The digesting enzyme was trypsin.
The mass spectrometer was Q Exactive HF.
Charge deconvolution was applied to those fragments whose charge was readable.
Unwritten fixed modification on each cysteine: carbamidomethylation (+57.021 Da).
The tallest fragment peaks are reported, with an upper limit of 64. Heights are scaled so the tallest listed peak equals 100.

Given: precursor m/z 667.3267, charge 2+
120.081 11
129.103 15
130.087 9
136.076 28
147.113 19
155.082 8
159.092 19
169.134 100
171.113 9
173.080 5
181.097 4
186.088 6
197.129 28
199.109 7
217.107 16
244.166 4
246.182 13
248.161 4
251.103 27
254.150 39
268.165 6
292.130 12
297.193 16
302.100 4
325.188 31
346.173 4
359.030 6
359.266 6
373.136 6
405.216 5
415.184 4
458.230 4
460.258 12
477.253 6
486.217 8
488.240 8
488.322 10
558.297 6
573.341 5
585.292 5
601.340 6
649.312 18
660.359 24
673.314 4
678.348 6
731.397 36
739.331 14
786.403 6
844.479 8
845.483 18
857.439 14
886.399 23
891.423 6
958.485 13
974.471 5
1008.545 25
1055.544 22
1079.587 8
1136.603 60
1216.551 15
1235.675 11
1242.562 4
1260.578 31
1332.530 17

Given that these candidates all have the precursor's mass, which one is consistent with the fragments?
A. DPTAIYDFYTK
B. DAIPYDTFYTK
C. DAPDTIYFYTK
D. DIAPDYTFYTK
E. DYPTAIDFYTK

E, i.e. DYPTAIDFYTK.

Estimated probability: 0.90
Marked peaks: 147.11 is y1, 248.16 is y2, 558.30 is y4, 673.31 is y5, 786.40 is y6, 857.44 is y7, 958.49 is y8, 1055.54 is y9, 129.10 is y1-H2O, 130.09 is y1-NH3, 251.10 is a2, 120.08 is F immonium, 136.08 is Y immonium